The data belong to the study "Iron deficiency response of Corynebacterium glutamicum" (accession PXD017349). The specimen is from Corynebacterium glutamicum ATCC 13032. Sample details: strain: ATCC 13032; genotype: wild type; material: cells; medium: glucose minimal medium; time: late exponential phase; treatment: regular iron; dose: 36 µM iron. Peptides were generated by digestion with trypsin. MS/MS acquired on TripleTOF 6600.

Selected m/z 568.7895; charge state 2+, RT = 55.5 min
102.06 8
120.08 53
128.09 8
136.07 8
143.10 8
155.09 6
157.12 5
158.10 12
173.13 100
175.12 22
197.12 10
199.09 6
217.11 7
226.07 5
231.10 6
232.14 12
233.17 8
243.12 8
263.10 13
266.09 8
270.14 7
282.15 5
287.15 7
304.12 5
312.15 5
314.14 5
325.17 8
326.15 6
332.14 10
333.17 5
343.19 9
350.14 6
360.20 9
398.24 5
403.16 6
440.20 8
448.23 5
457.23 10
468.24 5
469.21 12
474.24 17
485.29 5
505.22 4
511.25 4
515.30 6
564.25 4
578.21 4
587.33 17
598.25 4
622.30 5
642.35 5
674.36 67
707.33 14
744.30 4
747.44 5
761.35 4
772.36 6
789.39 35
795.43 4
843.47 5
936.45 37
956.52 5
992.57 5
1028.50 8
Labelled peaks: [(120.08, "Imm-F"), (173.13, "a(2)"), (175.12, "y(1)"), (232.14, "y(2)"), (360.20, "y(3)"), (474.24, "y(4)"), (587.33, "y(5)"), (674.36, "y(6)"), (772.36, "y(7)-NH3"), (789.39, "y(7)"), (936.45, "y(8)")]
Peptide call: SLFDSLNQGR - 99%
Mods: none
Backbone bonds with an ion: 8 of 9
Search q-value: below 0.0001
Source protein: Tryptophan biosynthesis protein TrpCF (trpC, P06560)
Taxon: Corynebacterium glutamicum
Observed mass: 1135.564 Da